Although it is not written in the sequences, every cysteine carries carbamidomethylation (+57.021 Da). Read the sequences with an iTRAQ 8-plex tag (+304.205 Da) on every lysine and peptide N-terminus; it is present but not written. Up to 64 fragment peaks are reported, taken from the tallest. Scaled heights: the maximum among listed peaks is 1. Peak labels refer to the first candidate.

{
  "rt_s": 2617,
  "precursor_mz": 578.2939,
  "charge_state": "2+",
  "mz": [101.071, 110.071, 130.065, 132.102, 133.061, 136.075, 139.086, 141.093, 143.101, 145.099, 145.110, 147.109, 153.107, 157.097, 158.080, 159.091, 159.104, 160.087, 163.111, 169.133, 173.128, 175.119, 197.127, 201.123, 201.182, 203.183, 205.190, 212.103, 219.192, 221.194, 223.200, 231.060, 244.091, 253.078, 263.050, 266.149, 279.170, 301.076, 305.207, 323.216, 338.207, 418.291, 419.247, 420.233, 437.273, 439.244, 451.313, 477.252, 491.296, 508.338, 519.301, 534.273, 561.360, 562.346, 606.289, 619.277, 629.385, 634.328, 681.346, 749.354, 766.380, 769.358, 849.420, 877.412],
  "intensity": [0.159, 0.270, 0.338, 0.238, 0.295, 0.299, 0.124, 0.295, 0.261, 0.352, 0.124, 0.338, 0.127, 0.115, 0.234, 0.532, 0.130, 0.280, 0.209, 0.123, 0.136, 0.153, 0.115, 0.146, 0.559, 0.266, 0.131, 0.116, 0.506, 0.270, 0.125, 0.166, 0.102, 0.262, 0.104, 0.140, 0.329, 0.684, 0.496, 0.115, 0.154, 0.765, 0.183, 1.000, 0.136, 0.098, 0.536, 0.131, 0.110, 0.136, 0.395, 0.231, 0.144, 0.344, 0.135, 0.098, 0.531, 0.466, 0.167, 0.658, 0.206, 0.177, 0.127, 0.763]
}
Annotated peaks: y(1) at 132.102 | y(2) at 279.170 | b(1) at 420.233 | b(2) at 519.301 | b(3) at 634.328 | b(4) at 749.354 | b(5) at 877.412 | y(5)-H2O at 619.277 | a(5) at 849.420 | immonium Q at 101.071 | cleaved tag at 305.207
Plausible peptides: {"DVDDQFL": 0.98}
Elemental formula: C44[13C]7H78N11[15N]O18
Calculated monoisotopic mass: 1154.5762 Da
Mass error: -2.6 ppm
Matched intensity: 27%
Precursor neutral mass: 1154.573 Da
Termini: one end was not made by the enzyme
Order taken from the database: none

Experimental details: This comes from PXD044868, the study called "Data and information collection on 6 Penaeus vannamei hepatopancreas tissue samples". The sample under study is from Penaeus vannamei. Experimental condition: material: hepatopancreas; treatment: white spot syndrome virus infection; time: 12 h post infection. The proteins underwent trypsin digestion. Mass spectrometer used: Q Exactive HF.